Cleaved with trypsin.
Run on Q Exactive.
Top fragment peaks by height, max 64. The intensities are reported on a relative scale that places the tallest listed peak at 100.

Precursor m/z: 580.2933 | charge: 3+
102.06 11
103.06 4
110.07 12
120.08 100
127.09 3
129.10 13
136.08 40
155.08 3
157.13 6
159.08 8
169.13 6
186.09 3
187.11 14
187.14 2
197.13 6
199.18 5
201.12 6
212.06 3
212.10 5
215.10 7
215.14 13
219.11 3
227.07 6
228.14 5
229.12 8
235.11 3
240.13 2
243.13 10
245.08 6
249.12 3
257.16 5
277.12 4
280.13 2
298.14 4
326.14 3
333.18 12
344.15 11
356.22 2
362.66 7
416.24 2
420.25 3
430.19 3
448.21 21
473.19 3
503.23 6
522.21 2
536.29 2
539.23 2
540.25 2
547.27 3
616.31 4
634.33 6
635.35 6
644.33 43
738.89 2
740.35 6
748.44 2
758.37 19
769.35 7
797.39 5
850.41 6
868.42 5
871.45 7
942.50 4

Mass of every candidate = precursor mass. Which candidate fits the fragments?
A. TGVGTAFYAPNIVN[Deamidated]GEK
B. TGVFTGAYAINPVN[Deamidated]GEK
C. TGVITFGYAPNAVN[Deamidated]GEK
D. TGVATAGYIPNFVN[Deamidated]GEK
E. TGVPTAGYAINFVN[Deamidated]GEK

It is B, TGVFTGAYAINPVN[Deamidated]GEK. In terms of matched b and y ions, the counts are 9 for A, 11 for B, 4 for C, 4 for D and 4 for E.

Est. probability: 99%
Interpreted peaks: 120.08 = immonium F, 644.33 = y6, 136.08 = immonium Y, 448.21 = y4, 758.37 = y7, 187.11 = int VN[Deamidated]-CO, 129.10 = y1-H2O, 333.18 = y3, 102.06 = immonium E, 159.08 = b2, 871.45 = y8, 215.10 = int VN[Deamidated], 634.33 = b7, 197.13 = int PV, 169.13 = int PV-CO, 850.41 = b9-H2O, 212.10 = int NP, 868.42 = b9, 797.39 = b8, 228.14 = int IN, 942.50 = y9, 616.31 = b7-H2O, 249.12 = int FT, 547.27 = y5, 235.11 = int AY, 430.19 = y4-H2O, 240.13 = b3-H2O